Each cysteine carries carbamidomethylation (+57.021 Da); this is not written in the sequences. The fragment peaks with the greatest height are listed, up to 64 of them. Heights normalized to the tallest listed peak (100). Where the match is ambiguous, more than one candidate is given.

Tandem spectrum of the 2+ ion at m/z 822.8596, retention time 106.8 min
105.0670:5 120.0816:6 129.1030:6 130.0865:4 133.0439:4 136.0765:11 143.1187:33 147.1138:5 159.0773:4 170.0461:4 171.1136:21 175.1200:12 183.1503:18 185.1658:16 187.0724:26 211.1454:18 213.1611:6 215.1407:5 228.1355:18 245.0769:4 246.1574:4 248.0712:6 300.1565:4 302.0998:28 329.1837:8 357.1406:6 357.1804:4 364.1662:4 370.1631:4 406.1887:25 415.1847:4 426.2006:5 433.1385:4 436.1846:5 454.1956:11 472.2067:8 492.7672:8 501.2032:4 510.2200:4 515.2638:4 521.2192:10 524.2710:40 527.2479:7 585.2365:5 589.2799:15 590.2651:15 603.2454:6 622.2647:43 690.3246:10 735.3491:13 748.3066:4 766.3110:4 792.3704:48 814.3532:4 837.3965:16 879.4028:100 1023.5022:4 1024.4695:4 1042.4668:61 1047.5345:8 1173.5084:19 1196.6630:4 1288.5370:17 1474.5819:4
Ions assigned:
175.1200 y1+
246.1574 y2+
406.1887 y3+
521.2192 y4+
622.2647 y5+
735.3491 y6+
792.3704 y7+
879.4028 y8+
1042.4668 y9+
1173.5084 y10+
1288.5370 y11+
171.1136 b2+
228.1355 b3+
357.1804 b4+
472.2067 b5+
603.2454 b6+
766.3110 b7+
454.1956 b5-H2O+
585.2365 b6-H2O+
748.3066 b7-H2O+
143.1187 a2+
329.1837 a4+
159.0773 internal GE-CO
187.0724 internal GE
215.1407 internal IT
245.0769 internal ED
300.1565 internal LGE
302.0998 internal GED
415.1847 internal LGED
433.1385 internal GEDM
133.0439 imm C(cam)
136.0765 imm Y
Rank 1: GLGEDMYSGITDCAR
Certainty: 0.99
Modifications: only the fixed ones
Chemical formula: C66H105N19O26S2
Share of listed intensity explained: 68%
Cleavages seen: 13 of 14
Protein: Mitochondrial glutamate carrier 2 (SLC25A18, Q9H1K4)

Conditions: organism=Homo sapiens. The sample: method: Q Exactive, LC-MS/MS. Proteolytic enzyme: trypsin. These are HCD spectra.